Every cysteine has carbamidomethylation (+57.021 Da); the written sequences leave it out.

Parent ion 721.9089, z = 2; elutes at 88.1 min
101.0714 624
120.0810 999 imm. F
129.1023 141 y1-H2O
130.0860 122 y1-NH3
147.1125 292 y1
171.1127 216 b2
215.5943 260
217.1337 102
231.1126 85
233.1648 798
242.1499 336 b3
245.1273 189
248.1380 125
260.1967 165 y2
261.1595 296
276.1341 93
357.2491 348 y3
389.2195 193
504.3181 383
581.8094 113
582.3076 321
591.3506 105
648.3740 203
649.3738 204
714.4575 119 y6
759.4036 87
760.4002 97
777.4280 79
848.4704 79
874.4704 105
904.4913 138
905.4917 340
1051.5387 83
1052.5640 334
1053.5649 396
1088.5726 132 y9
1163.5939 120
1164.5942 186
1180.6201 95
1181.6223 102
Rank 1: LGALDVCPFIPIK (near certain)
Elemental formula: C68H111N15O17S | Error: +2.0 ppm | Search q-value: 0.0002

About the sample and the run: Protease used: trypsin. The instrument in this experiment was Q Exactive HF-X; ions were fragmented by HCD.